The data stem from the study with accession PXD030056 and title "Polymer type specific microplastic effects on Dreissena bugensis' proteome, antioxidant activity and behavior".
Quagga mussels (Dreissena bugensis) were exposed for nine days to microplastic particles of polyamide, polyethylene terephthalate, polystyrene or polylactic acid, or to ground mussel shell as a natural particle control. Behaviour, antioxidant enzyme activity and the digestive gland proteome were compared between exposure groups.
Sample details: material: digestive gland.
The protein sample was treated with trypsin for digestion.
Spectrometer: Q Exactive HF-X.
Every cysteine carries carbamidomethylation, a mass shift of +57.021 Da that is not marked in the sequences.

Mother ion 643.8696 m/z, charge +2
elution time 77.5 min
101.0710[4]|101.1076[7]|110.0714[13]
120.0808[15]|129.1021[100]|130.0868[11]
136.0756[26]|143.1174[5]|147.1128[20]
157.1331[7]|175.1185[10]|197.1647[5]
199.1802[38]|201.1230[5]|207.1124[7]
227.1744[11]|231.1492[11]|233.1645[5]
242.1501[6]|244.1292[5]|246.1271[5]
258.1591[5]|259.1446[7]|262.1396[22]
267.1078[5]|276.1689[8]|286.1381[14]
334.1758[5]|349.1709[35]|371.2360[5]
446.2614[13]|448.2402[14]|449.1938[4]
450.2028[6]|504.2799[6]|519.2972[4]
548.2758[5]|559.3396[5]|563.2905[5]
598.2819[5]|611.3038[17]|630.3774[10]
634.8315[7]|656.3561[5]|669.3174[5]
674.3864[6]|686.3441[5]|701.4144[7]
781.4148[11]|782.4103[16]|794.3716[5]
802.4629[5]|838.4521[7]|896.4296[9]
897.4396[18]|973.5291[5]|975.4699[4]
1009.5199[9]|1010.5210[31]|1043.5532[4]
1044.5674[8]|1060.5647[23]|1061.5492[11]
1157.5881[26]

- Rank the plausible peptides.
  {"ILSGNTAAIALDK": 0.99}

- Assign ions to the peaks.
  m/z 101.1076: imm(K)
m/z 129.1021: y1-H2O
m/z 130.0868: y1-NH3
m/z 147.1128: y1
m/z 199.1802: a2
m/z 227.1744: b2
m/z 244.1292: y2-H2O
m/z 262.1396: y2
m/z 371.2360: b4
m/z 446.2614: y4
m/z 559.3396: y5
m/z 630.3774: y6
m/z 701.4144: y7
m/z 802.4629: y8
m/z 973.5291: y10
m/z 1043.5532: y11-NH3
m/z 1060.5647: y11

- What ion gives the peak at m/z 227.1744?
  The signal at m/z 227.1744 is annotated b2: the first 2 residues (IL), charge 1+.

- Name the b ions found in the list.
  b2 and b4.

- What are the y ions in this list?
  y1, y2, y4, y5, y6, y7, y8, y10 and y11.

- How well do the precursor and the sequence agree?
  The theoretical value, m/z 643.8694, yields a relative error of +0.4 ppm.